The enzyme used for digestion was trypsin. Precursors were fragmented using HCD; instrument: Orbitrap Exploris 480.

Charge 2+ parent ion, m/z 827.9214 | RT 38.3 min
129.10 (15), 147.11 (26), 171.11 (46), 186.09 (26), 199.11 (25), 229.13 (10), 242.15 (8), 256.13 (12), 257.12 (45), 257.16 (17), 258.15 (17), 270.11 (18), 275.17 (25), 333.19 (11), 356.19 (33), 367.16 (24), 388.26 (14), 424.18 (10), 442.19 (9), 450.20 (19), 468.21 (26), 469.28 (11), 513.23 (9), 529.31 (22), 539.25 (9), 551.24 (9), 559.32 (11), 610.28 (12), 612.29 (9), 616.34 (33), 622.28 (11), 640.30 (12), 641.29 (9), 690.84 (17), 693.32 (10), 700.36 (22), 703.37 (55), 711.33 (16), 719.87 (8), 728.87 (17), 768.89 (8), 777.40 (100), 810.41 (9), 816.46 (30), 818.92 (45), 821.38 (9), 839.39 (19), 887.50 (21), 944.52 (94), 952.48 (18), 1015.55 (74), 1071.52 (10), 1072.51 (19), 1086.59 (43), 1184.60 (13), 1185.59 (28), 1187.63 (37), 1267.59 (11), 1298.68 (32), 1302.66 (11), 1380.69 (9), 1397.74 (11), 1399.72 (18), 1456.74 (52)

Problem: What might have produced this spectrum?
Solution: TPGPDTAAGALSGGNLQK - confident, 99%

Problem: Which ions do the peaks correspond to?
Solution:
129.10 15 y1-H2O
147.11 26 y1
171.11 46 a2
186.09 26 none
199.11 25 b2
229.13 10 none
242.15 8 internal-LQ
256.13 12 b3
257.12 45 none
257.16 17 y2-H2O
258.15 17 y2-NH3
270.11 18 internal-GPD
275.17 25 y2
333.19 11 none
356.19 33 none
367.16 24 internal-PGPD
388.26 14 y3
424.18 10 none
442.19 9 none
450.20 19 b5-H2O
468.21 26 b5
469.28 11 none
513.23 9 internal-PDTAAG
529.31 22 none
539.25 9 internal-PGPDTA
551.24 9 b6-H2O
559.32 11 y5
610.28 12 none
612.29 9 a7
616.34 33 y6
622.28 11 b7-H2O
640.30 12 b7
641.29 9 none
690.84 17 none
693.32 10 b8-H2O
700.36 22 y15 2+
703.37 55 y7
711.33 16 b8
719.87 8 y16-H2O 2+
728.87 17 y16 2+
768.89 8 y17-NH3 2+
777.40 100 y17 2+
810.41 9 none
816.46 30 y8
818.92 45 precursor-H2O 2+
821.38 9 b10-H2O
839.39 19 b10
887.50 21 y9
944.52 94 y10
952.48 18 b11
1015.55 74 y11
1071.52 10 none
1072.51 19 none
1086.59 43 y12
1184.60 13 none
1185.59 28 none
1187.63 37 y13
1267.59 11 b15
1298.68 32 none
1302.66 11 y14
1380.69 9 b16
1397.74 11 none
1399.72 18 y15
1456.74 52 y16
Likely interfering peptide: NAAVILNNQGEPVGTR, 2+, precursor 826.94. Ions: b2 at 186.09, b3 at 257.12, y3 at 333.19, b4 at 356.19, b5 at 469.28, y5 at 529.31, y10 at 1071.52, y11 at 1184.60